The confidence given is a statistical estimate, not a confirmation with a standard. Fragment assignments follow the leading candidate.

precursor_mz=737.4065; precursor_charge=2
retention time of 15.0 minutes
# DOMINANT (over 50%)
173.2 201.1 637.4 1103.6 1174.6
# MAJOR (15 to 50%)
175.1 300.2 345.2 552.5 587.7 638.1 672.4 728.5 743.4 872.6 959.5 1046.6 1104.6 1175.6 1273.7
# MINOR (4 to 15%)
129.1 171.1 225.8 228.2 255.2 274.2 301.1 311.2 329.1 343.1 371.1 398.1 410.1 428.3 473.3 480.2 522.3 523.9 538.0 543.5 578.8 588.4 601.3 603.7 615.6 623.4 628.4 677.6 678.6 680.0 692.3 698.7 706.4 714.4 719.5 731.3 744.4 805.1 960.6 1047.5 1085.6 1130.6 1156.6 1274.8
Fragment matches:
a2 173.2
y1 175.1
b2 201.1
y2 274.2
b3 300.2
y3 345.2
b4 371.1
b5 428.3
y4 473.3
y9²⁺ 480.2
y10²⁺ 523.9
y11²⁺ 552.5
y12-H2O²⁺ 578.8
y12²⁺ 587.7
y5 601.3
y13-H2O²⁺ 628.4
y13²⁺ 637.4
y6 672.4
b8-NH3 714.4
prec-H2O²⁺ 728.5
b8 731.3
y7 743.4
y7+i 744.4
y8 872.6
y9 959.5
y9+i 960.6
y10 1046.6
y10+i 1047.5
y11-H2O 1085.6
y11 1103.6
y11+i 1104.6
y12-H2O 1156.6
y12 1174.6
y12+i 1175.6
y13 1273.7
y13+i 1274.8
Peptide call: TVVAGSSEAAQKAVR
Reliability: near certain
Could also be: none found
Modified residues: none; Formula: C61H108N20O22; Calculated mass: 1472.7947 Da; Mass error: +2.5 ppm; Backbone bonds with an ion: 13 of 14; Precursor neutral mass: 1472.798 Da; Order not shown by the fragments: T1-V2

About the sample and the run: The sample is from Sus scrofa domesticus. Recorded for this sample: strain: Duroc; material: seminal plasma extracellular vesicles; method: nano-LC C18, Orbitrap Fusion Lumos, positive mode, data-dependent acquisition. enzyme=trypsin. These are HCD spectra. MS2 resolution: low (0.5 m/z tolerance).